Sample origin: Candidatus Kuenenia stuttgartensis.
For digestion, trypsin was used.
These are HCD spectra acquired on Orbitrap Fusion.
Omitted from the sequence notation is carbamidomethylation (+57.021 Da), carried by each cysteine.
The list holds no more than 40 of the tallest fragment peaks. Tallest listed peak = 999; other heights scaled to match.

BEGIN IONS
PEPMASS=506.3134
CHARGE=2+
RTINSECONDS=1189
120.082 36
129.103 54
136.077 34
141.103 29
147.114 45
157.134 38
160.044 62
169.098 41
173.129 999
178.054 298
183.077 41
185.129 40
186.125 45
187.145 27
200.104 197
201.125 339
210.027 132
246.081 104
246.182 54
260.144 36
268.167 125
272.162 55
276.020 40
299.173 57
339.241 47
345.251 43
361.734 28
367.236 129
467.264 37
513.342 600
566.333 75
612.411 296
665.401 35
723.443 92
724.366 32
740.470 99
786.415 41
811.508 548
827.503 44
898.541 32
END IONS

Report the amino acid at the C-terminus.
Lysine, symbol K.

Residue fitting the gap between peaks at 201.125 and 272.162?
The gap is 71.037, which matches alanine (A), residue mass 71.037.

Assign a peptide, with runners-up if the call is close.
SIAQVPAVVK
Estimated confidence: near certain, 99%
Also possible: nothing close

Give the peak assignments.
y1-H2O = 129.103 | PA-CO internal = 141.103 | y1 = 147.114 | IA-CO internal = 157.134 | PA internal = 169.098 | a2 = 173.129 | IA internal = 185.129 | AQ internal = 200.104 | b2 = 201.125 | y2 = 246.182 | VPA internal = 268.167 | b3 = 272.162 | AQV internal = 299.173 | y3 = 345.251 | VPAV internal = 367.236 | y5 = 513.342 | y6 = 612.411 | y7-NH3 = 723.443 | y7 = 740.470 | y8 = 811.508

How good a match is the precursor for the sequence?
The m/z should be 506.3135 in theory, so the error is -0.2 ppm.

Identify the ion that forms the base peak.
Peak at m/z 173.129, assigned a2: the first 2 residues (SI), charge 1+, minus CO.